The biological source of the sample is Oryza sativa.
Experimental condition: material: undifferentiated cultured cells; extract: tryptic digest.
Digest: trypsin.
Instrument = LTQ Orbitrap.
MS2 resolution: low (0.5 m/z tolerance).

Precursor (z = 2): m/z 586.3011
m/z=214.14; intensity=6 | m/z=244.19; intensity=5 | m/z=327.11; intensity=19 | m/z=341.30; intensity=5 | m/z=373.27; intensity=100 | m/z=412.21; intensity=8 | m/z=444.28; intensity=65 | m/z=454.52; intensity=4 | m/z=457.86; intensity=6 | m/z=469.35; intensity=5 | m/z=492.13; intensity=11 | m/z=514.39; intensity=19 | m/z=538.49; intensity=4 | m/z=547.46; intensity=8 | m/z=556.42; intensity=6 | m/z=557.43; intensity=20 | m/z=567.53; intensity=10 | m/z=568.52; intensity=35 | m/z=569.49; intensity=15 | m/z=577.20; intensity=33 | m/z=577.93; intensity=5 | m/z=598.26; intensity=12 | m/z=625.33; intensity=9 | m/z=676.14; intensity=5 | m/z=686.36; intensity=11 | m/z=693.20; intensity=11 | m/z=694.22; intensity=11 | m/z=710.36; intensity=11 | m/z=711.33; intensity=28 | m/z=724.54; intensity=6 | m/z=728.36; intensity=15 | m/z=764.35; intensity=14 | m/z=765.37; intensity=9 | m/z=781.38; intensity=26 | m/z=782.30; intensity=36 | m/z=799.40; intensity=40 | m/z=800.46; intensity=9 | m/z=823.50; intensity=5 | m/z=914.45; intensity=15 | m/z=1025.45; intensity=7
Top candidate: GSLNNEIAPEK [0.99]
PTMs: none
Formula: C49H82N14O19
Mass error: -0.4 ppm
Share of listed intensity explained: 63%
Backbone bonds with an ion: 8 of 10
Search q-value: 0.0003
Organism: Oryza sativa
Order taken from the database: G1-S2, P9-E10
Peak labels:
373.27,y3
444.28,y4
799.40,b8
577.20,p-H2O 2+
711.33,b7-NH3
781.38,b8-H2O
557.43,y5
514.39,y9 2+
728.36,b7
914.45,y8
598.26,b6-NH3
686.36,y6
710.36,b7-H2O
800.46,y7
1025.45,b10
457.86,y8 2+
469.35,b5-NH3